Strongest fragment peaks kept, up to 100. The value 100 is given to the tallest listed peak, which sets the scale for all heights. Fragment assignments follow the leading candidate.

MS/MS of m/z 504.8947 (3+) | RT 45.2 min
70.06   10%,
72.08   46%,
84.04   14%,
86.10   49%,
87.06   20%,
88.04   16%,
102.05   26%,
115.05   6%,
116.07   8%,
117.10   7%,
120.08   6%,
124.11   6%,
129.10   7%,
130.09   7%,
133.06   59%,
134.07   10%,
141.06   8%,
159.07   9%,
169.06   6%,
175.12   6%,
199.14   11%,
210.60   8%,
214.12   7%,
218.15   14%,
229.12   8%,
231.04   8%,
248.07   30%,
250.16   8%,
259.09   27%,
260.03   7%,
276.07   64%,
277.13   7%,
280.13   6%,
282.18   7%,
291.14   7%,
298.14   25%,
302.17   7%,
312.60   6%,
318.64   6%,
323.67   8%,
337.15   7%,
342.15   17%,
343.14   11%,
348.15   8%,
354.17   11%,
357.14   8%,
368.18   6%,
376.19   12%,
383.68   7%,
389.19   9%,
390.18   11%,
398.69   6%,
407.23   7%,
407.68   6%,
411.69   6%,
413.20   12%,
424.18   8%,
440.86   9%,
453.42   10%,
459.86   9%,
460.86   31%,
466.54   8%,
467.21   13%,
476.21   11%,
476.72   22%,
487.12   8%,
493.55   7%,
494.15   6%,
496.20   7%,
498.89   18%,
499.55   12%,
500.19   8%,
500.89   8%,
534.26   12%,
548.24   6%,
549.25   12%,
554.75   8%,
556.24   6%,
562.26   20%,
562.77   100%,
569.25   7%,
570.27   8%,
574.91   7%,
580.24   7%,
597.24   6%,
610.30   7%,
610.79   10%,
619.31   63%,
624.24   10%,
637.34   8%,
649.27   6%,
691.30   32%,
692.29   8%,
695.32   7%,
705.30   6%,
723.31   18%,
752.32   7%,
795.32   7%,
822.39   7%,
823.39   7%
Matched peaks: no assignments
Match: unidentified
Neutral mass: 1511.662 Da

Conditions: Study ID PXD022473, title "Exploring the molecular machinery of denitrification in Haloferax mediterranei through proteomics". Sample from Haloferax mediterranei ATCC 33500. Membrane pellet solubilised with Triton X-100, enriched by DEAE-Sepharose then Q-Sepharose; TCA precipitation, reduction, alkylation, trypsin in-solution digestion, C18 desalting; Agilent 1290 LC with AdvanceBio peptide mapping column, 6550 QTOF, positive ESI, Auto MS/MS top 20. Recorded for this sample: strain: R-4 (ATCC 33500); material: membrane fraction (detergent micelles); genotype: wild type; treatment: anaerobic with 50 mM nitrate (denitrifying); time: 6 days anaerobic incubation; medium: 20% salt water with 0.5% yeast extract; extract: Triton X-100 solubilised membrane proteins; method: reversed-phase peptide LC, positive ESI QTOF, Auto MS/MS. Digestion of the proteins employed trypsin. Fragmentation by CID.